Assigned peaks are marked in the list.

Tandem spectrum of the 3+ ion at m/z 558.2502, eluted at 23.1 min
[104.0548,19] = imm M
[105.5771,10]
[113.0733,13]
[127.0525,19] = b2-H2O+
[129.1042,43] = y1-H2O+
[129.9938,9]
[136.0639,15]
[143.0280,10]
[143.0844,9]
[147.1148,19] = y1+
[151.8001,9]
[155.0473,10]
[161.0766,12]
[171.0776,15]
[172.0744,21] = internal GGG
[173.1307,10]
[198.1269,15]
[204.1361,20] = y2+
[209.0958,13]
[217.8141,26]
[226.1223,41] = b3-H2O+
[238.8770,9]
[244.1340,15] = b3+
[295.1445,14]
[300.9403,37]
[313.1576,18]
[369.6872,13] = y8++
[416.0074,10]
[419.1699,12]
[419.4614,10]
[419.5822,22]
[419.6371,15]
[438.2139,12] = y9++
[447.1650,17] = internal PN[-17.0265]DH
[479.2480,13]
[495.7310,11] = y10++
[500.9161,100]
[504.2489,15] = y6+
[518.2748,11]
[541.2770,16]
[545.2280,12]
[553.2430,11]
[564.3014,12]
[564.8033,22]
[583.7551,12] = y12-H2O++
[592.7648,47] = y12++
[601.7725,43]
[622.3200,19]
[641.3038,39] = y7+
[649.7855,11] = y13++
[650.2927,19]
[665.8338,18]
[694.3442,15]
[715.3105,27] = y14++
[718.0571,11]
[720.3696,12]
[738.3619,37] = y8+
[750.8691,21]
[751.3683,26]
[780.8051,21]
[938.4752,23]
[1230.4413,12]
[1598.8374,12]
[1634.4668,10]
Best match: GSVMNPN[-17.0265]DHPHGGGEGK
Chance of being right: 70%

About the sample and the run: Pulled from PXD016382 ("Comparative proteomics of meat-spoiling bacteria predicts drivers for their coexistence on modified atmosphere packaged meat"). Experimental condition: material: bacterial cells; medium: meat simulation medium; time: exponential growth phase. Protein digestion was performed with trypsin. The measurements used Q Exactive HF-X as the mass spectrometer and HCD for fragmentation.